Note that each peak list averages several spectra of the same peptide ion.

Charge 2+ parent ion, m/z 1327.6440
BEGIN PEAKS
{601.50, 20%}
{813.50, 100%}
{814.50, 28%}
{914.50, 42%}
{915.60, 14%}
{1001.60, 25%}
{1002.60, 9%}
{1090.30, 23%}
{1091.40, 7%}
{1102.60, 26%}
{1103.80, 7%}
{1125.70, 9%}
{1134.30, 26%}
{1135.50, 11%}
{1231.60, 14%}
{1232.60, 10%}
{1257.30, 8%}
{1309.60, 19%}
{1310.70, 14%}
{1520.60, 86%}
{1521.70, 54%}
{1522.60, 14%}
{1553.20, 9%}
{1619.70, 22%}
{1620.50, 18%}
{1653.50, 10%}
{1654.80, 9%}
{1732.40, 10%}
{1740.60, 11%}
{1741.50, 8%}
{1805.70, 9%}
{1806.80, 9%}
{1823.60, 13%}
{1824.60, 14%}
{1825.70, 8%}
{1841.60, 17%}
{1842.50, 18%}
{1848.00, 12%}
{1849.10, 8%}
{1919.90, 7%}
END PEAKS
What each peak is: y5+ = 601.50, y7+ = 813.50, y8+ = 914.50, y9+ = 1001.60, y10+ = 1102.60, y11+ = 1231.60, y13+ = 1520.60, y14+ = 1619.70, y16+ = 1848.00, y19++ = 1090.30, y20++ = 1125.70, b11+ = 1134.30, b16+ = 1740.60, b17+ = 1841.60, y7+ isotope = 814.50, y8+ isotope = 915.60, y9+ isotope = 1002.60, b11+ isotope = 1135.50, y11+ isotope = 1232.60, y13+ isotope = 1521.70, y14+ isotope = 1620.50, b16+ isotope = 1741.50, b17+ isotope = 1842.50, y16+ isotope = 1849.10
Call: GLAYAPYADLVWCETSTPDLELAR [confident, 99%]
Modifications: none
Chemical formula: C120H180N28O38S
Theoretical neutral mass: 2653.2734 Da
Explained intensity: 79%
Bonds covered: 11 of 23

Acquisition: Biological source: Escherichia coli. The fragments were produced by CID. MS2 resolution: low (0.5 m/z tolerance).